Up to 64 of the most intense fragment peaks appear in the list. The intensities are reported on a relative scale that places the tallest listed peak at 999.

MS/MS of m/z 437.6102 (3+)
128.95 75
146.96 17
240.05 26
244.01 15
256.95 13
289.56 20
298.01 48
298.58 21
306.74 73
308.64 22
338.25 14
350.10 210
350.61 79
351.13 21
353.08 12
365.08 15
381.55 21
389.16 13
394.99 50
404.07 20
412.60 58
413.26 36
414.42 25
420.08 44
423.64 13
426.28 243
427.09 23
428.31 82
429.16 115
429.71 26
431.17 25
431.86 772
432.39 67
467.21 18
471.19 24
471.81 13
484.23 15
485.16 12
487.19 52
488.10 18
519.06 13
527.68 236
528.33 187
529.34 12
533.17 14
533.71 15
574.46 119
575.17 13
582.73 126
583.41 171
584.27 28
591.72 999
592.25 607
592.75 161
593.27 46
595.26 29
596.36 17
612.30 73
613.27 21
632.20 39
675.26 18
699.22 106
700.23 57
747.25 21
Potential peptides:
1. KQVIINLINQK: 40%
Annotated peaks: 591.72 y10(2+), 431.86 precursor-18(3+), 527.68 y9(2+)

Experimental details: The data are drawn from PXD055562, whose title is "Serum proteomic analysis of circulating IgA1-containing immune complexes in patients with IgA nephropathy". organism=Homo sapiens. Enzyme used for proteolysis: trypsin. For these measurements the instrument was LTQ Orbitrap Velos. Fragment masses are of low resolution, good to about 0.5 m/z.